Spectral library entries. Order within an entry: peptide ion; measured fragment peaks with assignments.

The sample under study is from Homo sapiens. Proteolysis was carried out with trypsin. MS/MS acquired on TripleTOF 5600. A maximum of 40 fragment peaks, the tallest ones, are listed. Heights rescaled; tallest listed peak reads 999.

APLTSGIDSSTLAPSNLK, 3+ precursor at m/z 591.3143
Ion at 86.094, int. 366 "L/I immonium"
Ion at 120.076, int. 118
Ion at 185.160, int. 142
Ion at 201.119, int. 121
Ion at 215.133, int. 139
Ion at 244.098, int. 137
Ion at 254.140, int. 142
Ion at 258.141, int. 138
Ion at 281.149, int. 124
Ion at 299.130, int. 123
Ion at 330.188, int. 143
Ion at 353.221, int. 118
Ion at 383.226, int. 123 "b4"
Ion at 384.226, int. 137
Ion at 412.215, int. 248
Ion at 453.234, int. 207
Ion at 461.267, int. 236 "y4"
Ion at 483.260, int. 177
Ion at 486.232, int. 137
Ion at 527.282, int. 137 "b6"
Ion at 556.289, int. 153
Ion at 558.315, int. 999
Ion at 558.333, int. 839 "y5"
Ion at 629.357, int. 535 "y6"
Ion at 629.377, int. 555
Ion at 640.368, int. 202 "b7"
Ion at 645.318, int. 123
Ion at 652.303, int. 118
Ion at 697.346, int. 226
Ion at 742.429, int. 276
Ion at 742.458, int. 139 "y7"
Ion at 755.393, int. 157 "b8"
Ion at 777.438, int. 157
Ion at 807.406, int. 143
Ion at 842.427, int. 118 "b9"
Ion at 843.494, int. 182 "y8"
Ion at 911.452, int. 274 "b10-H2O"
Ion at 921.488, int. 123
Ion at 994.483, int. 415
Ion at 1012.505, int. 317 "b11-H2O"
Estimated probability: 0.99

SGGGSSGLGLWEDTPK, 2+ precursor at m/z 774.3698
Ion at 86.093, int. 361
Ion at 175.111, int. 357
Ion at 187.070, int. 289
Ion at 202.078, int. 274 "b3"
Ion at 226.085, int. 314
Ion at 244.162, int. 553 "y2"
Ion at 272.165, int. 285
Ion at 283.108, int. 325
Ion at 328.122, int. 274 "b5-H2O"
Ion at 345.215, int. 453 "y3"
Ion at 357.188, int. 282
Ion at 454.175, int. 267
Ion at 460.233, int. 324 "y4"
Ion at 481.226, int. 246
Ion at 558.259, int. 363
Ion at 559.322, int. 277
Ion at 567.259, int. 252
Ion at 571.274, int. 274 "y5-H2O"
Ion at 589.284, int. 424 "y5"
Ion at 620.310, int. 315
Ion at 630.285, int. 325
Ion at 659.387, int. 246
Ion at 725.334, int. 250
Ion at 728.358, int. 381
Ion at 730.370, int. 624
Ion at 787.428, int. 286
Ion at 801.412, int. 296
Ion at 888.460, int. 353 "y7"
Ion at 945.429, int. 635
Ion at 945.471, int. 839 "y8"
Ion at 945.499, int. 999
Ion at 955.452, int. 256
Ion at 1006.478, int. 374
Ion at 1037.452, int. 276
Ion at 1059.563, int. 246
Ion at 1115.599, int. 470
Ion at 1116.543, int. 353
Ion at 1202.582, int. 553 "y11"
Ion at 1202.640, int. 431
Ion at 1289.643, int. 325 "y12"
Estimated probability: 0.99

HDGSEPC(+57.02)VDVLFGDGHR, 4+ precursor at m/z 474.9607
Ion at 86.095, int. 397 "L/I immonium"
Ion at 120.077, int. 521
Ion at 136.071, int. 283
Ion at 187.103, int. 412
Ion at 197.124, int. 242
Ion at 199.076, int. 314 "b4²⁺"
Ion at 200.140, int. 242
Ion at 201.119, int. 257
Ion at 211.146, int. 227
Ion at 228.134, int. 257
Ion at 253.096, int. 227 "b2"
Ion at 263.132, int. 299
Ion at 265.158, int. 340
Ion at 314.177, int. 227
Ion at 357.164, int. 284
Ion at 362.211, int. 285
Ion at 369.197, int. 566 "y3"
Ion at 379.131, int. 340 "b4-H2O"
Ion at 454.266, int. 257
Ion at 458.251, int. 227
Ion at 470.245, int. 257
Ion at 472.188, int. 242 "internal PC(+57.02)VD"
Ion at 473.250, int. 299
Ion at 508.253, int. 283 "y9²⁺"
Ion at 526.190, int. 999 "b5"
Ion at 541.244, int. 510 "y5"
Ion at 549.253, int. 185
Ion at 595.318, int. 227
Ion at 605.265, int. 355 "b11²⁺"
Ion at 611.320, int. 227
Ion at 627.330, int. 230
Ion at 659.311, int. 186
Ion at 687.364, int. 227
Ion at 688.290, int. 283
Ion at 688.318, int. 970 "y6"
Ion at 688.348, int. 283
Ion at 722.440, int. 355
Ion at 801.404, int. 725 "y7"
Ion at 802.396, int. 287
Ion at 1115.575, int. 227
Estimated probability: 0.99